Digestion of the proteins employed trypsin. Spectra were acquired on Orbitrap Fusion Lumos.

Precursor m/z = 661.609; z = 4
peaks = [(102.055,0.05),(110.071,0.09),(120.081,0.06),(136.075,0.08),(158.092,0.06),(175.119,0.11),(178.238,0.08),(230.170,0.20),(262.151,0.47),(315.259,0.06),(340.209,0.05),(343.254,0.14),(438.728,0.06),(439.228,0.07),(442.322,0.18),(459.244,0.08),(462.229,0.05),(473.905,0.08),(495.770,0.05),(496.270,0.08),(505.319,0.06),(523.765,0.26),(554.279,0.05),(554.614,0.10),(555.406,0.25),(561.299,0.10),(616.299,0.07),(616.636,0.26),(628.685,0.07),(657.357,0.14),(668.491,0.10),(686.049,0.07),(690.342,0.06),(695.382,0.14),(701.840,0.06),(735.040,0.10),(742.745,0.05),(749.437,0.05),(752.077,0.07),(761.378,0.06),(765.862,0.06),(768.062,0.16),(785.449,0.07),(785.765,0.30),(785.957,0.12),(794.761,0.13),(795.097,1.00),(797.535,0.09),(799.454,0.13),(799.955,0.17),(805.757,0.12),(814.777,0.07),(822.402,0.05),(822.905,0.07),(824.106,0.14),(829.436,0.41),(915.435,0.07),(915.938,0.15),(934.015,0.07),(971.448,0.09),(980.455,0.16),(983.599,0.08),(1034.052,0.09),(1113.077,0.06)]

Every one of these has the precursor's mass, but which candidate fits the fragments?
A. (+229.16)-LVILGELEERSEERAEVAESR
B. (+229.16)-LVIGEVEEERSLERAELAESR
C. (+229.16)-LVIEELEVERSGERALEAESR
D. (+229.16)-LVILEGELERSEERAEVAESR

Option D. Count of matched b and y ions: 14 for A, 7 for B, 7 for C and 18 for D.

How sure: 99%
Assignments:
262.151: y2+
523.765: y9++
555.406: b3+
230.170: cleaved tag
442.322: b2+
799.955: b12++ isotope
343.254: b1+
657.357: precursor-NH3++++
799.454: b12++
794.761: b19+++
175.119: y1+
554.614: y14+++ isotope
668.491: b4+
561.299: y5+
797.535: b5+
459.244: y8++
983.599: b7+
616.299: y16+++
915.435: y16-NH3++
822.905: y14-NH3++ isotope
158.092: y1-NH3+
765.862: y13-NH3++
315.259: a1+
761.378: y7+
690.342: y6+
102.055: imm(E)
822.402: y14-NH3++
462.229: y4+
554.279: y14+++